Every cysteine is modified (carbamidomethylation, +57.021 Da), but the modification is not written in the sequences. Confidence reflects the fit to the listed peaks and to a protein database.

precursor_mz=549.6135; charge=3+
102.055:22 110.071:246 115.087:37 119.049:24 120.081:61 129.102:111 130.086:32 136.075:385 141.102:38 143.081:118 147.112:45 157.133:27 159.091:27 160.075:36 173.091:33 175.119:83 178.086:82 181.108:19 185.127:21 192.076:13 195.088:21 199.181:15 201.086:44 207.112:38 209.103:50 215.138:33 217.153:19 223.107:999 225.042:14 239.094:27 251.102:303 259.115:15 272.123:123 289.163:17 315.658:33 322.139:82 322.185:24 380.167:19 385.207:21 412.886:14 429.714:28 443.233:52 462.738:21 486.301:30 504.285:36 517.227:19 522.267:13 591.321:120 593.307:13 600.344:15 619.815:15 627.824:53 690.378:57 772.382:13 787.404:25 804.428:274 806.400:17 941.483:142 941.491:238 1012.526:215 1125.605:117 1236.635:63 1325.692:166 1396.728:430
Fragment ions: a2 = 223.11, y13 = 1396.73, imm Y = 136.08, b2 = 251.10, y7 = 804.43, imm H = 110.07, y8 = 941.49, y9 = 1012.53, y12 = 1325.69, AAE internal = 272.12, y5 = 591.32, AA internal = 143.08, y10 = 1125.61, y1 = 175.12, b3 = 322.14, y11-H2O = 1236.64, y11++ = 627.82, AH internal = 209.10, AE internal = 201.09, AA-CO internal = 115.09, y4 = 504.29, AE-CO internal = 173.09, IA-CO internal = 157.13, y7-NH3 = 787.40, IAH internal = 322.19, imm E = 102.06, y8-NH3++ = 462.74, AAEI internal = 385.21, IA internal = 185.13, AH-CO internal = 181.11, y2 = 289.16
Best hit: SYAAEIAHNVSSKNR 99%
PTMs: none
Mass error: +0.9 ppm
Bond coverage: 11 of 14
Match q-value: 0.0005
Source protein: Ribosomal 60S subunit protein L32 (DASC09_011300, A0AAV5QFT0)
Precursor neutral mass: 1645.819 Da
Order not fixed by the main ion series: S1-Y2, N9-V10, S12-K13

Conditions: Sample organism: Saccharomycopsis capsularis. The digest was prepared with trypsin. Note that the instrument was Q Exactive. Charge deconvolution was applied to those fragments whose charge was readable.